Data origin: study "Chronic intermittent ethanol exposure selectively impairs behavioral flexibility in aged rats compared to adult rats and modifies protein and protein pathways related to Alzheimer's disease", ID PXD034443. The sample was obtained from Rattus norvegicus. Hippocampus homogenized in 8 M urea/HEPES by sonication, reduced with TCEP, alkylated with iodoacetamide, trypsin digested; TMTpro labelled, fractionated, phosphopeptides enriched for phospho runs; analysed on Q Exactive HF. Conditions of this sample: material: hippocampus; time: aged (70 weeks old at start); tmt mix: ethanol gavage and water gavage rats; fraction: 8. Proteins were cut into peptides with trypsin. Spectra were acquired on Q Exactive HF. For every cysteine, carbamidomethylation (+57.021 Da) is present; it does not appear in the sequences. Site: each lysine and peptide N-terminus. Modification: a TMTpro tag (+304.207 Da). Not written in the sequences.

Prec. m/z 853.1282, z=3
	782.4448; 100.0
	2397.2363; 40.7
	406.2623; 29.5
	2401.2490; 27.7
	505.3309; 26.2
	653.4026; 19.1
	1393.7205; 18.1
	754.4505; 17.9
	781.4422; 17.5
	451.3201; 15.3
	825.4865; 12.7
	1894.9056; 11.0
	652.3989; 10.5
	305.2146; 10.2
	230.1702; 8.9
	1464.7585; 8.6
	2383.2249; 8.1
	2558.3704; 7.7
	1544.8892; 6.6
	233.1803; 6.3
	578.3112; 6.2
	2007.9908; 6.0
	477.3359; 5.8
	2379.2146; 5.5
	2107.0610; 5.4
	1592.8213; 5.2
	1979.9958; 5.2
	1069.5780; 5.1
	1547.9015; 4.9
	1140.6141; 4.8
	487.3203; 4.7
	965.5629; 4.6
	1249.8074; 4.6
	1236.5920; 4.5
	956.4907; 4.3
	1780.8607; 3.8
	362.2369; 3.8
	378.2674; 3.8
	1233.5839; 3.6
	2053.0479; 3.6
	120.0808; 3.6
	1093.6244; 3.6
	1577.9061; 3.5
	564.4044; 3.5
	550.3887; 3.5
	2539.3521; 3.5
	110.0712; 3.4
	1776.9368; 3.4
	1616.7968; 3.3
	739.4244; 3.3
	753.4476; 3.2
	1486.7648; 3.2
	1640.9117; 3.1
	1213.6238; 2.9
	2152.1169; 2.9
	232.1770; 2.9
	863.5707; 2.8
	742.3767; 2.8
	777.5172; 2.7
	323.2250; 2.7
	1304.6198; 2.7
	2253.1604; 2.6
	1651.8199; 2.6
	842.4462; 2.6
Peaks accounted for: 451.3201 -> y(1) +K; 550.3887 -> y(2) +V; 777.5172 -> y(4) +NL; 1393.7205 -> y(9); 1464.7585 -> y(10) +A; 1592.8213 -> y(11) +Q; 1776.9368 -> y(13) +AL; 2053.0479 -> y(15) +FE; 2152.1169 -> y(16) +V; 406.2623 -> b(1) +T; 505.3309 -> b(2) +V; 652.3989 -> b(3) +F; 781.4422 -> b(4) +E; 965.5629 -> b(6) +AL; 1093.6244 -> b(7) +Q; 1780.8607 -> b(13); 1894.9056 -> b(14) +N; 2007.9908 -> b(15) +L; 2107.0610 -> b(16) +V; 487.3203 -> b(2)-H2O; 378.2674 -> a(1); 477.3359 -> a(2); 753.4476 -> a(4); 1979.9958 -> a(15); 110.0712 -> imm H; 120.0808 -> imm F; 305.2146 -> tag ion
Call: TVFEALQAPACHENLVK, carrying a sodium ion in place of a proton (+21.982 Da) at an undetermined site (fairly confident, 90%)
Organism: Rattus norvegicus